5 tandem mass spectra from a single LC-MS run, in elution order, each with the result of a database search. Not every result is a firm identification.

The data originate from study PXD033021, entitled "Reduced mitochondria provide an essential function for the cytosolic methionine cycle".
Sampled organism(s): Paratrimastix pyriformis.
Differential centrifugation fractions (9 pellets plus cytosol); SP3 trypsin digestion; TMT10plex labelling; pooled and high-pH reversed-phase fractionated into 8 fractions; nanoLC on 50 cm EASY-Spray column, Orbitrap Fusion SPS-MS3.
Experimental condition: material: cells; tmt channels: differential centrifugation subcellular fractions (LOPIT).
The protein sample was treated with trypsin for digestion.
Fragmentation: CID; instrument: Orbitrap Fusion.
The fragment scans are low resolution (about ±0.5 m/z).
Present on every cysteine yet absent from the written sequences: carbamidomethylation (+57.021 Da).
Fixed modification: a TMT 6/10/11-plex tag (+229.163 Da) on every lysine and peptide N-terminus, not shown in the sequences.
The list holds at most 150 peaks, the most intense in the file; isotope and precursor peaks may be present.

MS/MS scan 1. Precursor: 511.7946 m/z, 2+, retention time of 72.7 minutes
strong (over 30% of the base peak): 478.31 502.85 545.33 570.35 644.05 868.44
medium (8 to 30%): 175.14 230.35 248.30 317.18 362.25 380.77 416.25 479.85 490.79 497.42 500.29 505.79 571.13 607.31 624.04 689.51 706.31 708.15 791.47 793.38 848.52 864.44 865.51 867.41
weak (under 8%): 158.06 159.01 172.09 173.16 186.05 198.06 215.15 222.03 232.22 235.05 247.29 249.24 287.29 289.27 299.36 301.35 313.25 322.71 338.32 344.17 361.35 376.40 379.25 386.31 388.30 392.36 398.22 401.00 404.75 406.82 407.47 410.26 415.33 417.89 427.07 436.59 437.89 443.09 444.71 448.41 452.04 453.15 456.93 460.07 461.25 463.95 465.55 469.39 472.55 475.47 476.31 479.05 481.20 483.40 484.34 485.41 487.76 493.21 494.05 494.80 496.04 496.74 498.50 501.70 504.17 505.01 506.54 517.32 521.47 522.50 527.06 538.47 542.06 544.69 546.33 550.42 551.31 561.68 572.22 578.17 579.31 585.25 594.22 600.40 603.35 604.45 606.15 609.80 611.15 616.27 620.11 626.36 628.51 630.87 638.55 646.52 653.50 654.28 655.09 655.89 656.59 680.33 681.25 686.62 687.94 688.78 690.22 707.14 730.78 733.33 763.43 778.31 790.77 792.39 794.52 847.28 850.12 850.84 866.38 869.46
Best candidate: SVQ[+0.9840]VFGR (very strong, 99%)
Fragment ions: {"175.14": "y1", "215.15": "y2-NH3", "232.22": "y2", "289.27": "a1", "317.18": "b1", "362.25": "y3-NH3", "379.25": "y3", "388.30": "a2", "398.22": "b2-H2O", "416.25": "b2", "461.25": "y4-NH3", "478.31": "y4", "502.85": "precursor-H2O^2", "517.32": "a3", "545.33": "b3", "546.33": "b3 13C", "607.31": "y5", "626.36": "b4-H2O", "706.31": "y6", "707.14": "y6 13C", "791.47": "b5", "792.39": "b5 13C", "848.52": "b6"}

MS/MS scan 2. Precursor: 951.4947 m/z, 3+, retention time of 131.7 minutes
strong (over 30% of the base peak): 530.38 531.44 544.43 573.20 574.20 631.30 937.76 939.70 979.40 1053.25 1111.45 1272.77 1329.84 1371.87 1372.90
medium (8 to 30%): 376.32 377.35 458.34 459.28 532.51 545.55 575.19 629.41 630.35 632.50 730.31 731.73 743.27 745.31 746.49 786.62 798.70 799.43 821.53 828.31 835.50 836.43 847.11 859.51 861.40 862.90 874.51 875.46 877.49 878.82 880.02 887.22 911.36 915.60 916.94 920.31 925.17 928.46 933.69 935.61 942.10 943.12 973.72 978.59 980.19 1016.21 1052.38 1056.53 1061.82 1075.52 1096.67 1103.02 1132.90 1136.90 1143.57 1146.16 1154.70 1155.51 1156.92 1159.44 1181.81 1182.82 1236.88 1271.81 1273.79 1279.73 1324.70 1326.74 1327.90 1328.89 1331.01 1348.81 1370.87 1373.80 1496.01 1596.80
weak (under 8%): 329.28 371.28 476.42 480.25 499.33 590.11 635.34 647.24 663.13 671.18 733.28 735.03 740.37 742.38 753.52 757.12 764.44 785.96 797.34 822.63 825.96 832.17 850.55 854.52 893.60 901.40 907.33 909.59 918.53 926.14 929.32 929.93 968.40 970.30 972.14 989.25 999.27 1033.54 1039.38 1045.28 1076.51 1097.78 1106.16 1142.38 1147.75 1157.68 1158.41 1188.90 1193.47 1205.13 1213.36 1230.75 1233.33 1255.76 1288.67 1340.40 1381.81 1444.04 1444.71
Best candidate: YSGGGAVFQDLGNTNYTFVSPAK selected as M+1 (strong, 85%)
Fragment ions: {"376.32": "y1", "377.35": "y1 13C", "480.25": "b2", "544.43": "y3", "545.55": "y3 13C", "631.30": "y4", "730.31": "y5", "764.44": "y12^2", "847.11": "b15-H2O^2", "859.51": "y6-H2O", "877.49": "y6", "878.82": "y14^2", "937.76": "b16^2", "968.40": "b8", "978.59": "y7", "1016.21": "y16^2", "1061.82": "b18^2", "1096.67": "b9", "1097.78": "b9 13C", "1111.45": "b19^2", "1154.70": "b20^2", "1255.76": "y9", "1324.70": "b11", "1381.81": "b12", "1596.80": "b14"}

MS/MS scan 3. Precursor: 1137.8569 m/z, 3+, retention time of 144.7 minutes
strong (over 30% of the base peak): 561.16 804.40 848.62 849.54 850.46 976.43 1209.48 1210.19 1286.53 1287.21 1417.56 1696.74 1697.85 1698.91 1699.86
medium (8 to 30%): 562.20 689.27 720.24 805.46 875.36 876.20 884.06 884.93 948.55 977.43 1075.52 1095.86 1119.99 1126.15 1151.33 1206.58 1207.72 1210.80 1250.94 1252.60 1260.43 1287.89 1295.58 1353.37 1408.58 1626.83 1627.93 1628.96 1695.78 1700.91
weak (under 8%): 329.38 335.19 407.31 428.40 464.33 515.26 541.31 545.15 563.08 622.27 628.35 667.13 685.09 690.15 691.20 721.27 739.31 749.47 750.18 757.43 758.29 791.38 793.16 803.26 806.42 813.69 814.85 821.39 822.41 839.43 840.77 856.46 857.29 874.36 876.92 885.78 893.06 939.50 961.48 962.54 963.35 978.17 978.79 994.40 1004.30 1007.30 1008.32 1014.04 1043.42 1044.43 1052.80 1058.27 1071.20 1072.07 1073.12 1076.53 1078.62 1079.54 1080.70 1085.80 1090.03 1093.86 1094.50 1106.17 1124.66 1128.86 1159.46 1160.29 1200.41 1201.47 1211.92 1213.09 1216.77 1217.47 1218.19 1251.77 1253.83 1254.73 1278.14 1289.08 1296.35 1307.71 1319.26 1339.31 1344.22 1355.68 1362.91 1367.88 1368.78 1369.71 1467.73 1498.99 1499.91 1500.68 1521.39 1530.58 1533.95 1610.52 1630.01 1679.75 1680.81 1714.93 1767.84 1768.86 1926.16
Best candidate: VVLSEGFYQDMQAPM[+15.9949]CTMVTADQPECR selected as M+3 (moderate, 80%); VVLSEGFYQDM[+15.9949]QAPMCTMVTADQPECR selected as M+3 (very weak, 5%)
Localization is not certain.
Fragment ions (first sequence): {"329.38": "b1", "335.19": "y2", "428.40": "b2", "464.33": "y3", "541.31": "b3", "561.16": "y4", "562.20": "y4 13C", "628.35": "b4", "689.27": "y5", "690.15": "y5 13C", "757.43": "b5", "758.29": "b5 13C", "804.40": "y6", "805.46": "y6 13C", "849.54": "b13^2", "856.46": "y14^2", "875.36": "y7", "876.20": "y7 13C", "961.48": "b7", "976.43": "y8", "977.43": "y8 13C", "1075.52": "y9", "1076.53": "y9 13C", "1124.66": "b8", "1206.58": "y10", "1252.60": "b9", "1307.71": "y11", "1467.73": "y12", "1626.83": "b12", "1697.85": "b13", "1698.91": "b13 13C"}

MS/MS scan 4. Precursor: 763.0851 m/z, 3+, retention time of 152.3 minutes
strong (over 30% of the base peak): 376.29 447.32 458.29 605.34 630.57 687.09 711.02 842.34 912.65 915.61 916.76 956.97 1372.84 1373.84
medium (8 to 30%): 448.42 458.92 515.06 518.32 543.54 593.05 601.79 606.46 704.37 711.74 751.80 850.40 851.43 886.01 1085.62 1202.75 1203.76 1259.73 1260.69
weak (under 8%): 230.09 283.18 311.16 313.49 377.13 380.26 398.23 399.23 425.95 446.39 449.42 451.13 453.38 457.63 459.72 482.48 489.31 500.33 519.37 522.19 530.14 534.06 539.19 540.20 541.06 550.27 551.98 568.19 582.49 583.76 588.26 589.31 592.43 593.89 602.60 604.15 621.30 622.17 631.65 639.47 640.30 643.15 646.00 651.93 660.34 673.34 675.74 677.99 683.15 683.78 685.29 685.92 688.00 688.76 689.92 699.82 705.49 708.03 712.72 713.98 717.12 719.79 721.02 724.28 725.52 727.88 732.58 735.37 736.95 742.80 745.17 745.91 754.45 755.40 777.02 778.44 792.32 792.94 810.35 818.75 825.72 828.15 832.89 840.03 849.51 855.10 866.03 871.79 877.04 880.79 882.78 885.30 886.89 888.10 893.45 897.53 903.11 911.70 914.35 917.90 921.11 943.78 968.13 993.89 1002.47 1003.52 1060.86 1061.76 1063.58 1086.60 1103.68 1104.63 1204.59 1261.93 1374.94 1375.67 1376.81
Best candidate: SFFN[+0.9840]EFTVGLPGGVSAAK (strong, 95%)
Fragment ions: {"376.29": "y1", "377.13": "y1 13C", "447.32": "y2", "448.42": "y2 13C", "458.29": "y8^2", "515.06": "y9^2", "518.32": "y3", "519.37": "y3 13C", "543.54": "y10^2", "593.05": "y11^2", "601.79": "b8^2", "605.34": "y4", "606.46": "y4 13C", "630.57": "b9^2", "687.09": "b10^2", "704.37": "y5", "705.49": "y5 13C", "842.34": "b14^2", "912.65": "y16^2", "915.61": "y8", "916.76": "y8 13C", "956.97": "b17^2", "1002.47": "b6", "1003.52": "b6 13C", "1085.62": "y10 or b7-H2O", "1103.68": "b7", "1104.63": "b7 13C", "1202.75": "b8", "1203.76": "b8 13C", "1259.73": "b9", "1260.69": "b9 13C", "1372.84": "b10"}

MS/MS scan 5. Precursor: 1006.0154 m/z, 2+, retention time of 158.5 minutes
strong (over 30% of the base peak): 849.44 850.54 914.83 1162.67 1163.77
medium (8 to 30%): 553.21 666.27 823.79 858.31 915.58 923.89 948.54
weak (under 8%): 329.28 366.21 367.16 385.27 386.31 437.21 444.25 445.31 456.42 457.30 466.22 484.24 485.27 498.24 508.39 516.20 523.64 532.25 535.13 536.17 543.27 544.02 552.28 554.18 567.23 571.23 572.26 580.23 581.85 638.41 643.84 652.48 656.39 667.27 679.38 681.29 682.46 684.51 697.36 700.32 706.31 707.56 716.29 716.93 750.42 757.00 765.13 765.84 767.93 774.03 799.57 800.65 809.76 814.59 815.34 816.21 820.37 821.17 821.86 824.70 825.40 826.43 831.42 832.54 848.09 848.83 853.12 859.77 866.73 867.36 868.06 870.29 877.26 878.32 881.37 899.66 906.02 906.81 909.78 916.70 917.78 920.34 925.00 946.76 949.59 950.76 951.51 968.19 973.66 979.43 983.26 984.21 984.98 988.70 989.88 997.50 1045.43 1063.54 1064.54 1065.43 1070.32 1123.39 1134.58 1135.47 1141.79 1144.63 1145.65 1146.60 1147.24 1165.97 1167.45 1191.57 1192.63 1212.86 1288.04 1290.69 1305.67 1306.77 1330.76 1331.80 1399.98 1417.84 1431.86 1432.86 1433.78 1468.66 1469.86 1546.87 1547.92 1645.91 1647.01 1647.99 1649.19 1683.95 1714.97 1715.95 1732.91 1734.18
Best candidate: VDVYNGADVPATDVSIF (very strong, 99%)
Fragment ions: {"543.27": "b3", "706.31": "b4", "849.44": "y8", "948.54": "b7 or y9", "1162.67": "b9", "1330.76": "b11"}